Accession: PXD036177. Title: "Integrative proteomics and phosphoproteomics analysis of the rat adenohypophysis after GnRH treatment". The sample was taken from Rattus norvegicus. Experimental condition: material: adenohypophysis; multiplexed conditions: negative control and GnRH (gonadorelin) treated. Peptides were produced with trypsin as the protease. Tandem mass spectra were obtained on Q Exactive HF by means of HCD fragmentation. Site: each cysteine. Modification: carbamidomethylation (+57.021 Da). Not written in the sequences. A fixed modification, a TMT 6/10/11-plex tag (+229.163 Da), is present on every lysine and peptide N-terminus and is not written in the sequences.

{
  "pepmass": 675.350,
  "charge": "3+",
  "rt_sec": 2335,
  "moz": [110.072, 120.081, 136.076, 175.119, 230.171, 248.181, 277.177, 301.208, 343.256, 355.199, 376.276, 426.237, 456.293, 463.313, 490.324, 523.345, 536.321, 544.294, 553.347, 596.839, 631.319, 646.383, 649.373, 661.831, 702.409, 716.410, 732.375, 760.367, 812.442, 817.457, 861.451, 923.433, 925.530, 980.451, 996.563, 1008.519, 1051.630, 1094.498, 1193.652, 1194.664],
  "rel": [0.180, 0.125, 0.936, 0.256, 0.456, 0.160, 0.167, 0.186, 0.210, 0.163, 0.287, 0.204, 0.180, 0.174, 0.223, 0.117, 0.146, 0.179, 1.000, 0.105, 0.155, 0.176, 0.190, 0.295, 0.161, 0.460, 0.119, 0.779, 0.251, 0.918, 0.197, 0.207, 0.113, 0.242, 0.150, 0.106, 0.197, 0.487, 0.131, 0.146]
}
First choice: GQESEYGNITYPPALR (confidence 0.99)
PTMs: only the fixed ones
Cleavages seen: 10 of 15
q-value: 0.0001
Measured neutral mass: 2023.028 Da
Order not shown by the fragments: G1-E3, S4-E5, P13-L15
Annotation: 136.076 (imm. Y); 175.119 (y1); 230.171 (whole tag); 277.177 (y5++); 456.293 (y4); 536.321 (y5-NH3); 544.294 (b3); 553.347 (y5); 716.410 (y6); 732.375 (a5); 760.367 (b5); 817.457 (y7); 923.433 (b6); 980.451 (b7); 1094.498 (b8)